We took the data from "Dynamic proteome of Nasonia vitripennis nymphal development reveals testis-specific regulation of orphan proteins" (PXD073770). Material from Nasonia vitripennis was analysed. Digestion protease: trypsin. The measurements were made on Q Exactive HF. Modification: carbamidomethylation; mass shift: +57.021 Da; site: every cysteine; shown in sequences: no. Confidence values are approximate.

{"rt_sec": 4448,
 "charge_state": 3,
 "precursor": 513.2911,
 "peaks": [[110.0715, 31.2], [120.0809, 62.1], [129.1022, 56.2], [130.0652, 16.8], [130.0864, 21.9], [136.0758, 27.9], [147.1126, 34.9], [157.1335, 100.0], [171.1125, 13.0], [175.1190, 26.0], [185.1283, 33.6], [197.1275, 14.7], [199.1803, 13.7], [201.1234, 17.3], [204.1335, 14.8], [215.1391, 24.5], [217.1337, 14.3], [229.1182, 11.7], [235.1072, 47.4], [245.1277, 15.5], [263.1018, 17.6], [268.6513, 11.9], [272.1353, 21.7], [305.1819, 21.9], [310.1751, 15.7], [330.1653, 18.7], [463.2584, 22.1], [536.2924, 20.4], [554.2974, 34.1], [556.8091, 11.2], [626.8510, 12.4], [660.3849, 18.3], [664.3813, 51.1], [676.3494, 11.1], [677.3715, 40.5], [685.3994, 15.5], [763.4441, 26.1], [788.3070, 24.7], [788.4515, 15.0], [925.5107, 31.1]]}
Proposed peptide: ALTDIVHQIEITGK, 99%
Molecular formula: C68H116N18O22 | Mass error: +0.2 ppm | Bond coverage: 7 of 13 | Source protein: Dynactin subunit 2 (100122883, A0A7M7PW04) | Residues: 129-142 | Observed mass: 1536.851 Da | Residues whose order the peaks leave open: A1-L2, D4-V6, Q8-I11
Interpreted peaks: y1+ at 147.11, y2+ at 204.13, y3+ at 305.18, y7+ at 788.45, y8+ at 925.51, y8++ at 463.26, y11++ at 626.85, y12++ at 677.37, b2+ at 185.13, y1-H2O+ at 129.10, y1-NH3+ at 130.09, y4-NH3++ at 201.12, a2+ at 157.13, LTD internal at 330.17, immonium H at 110.07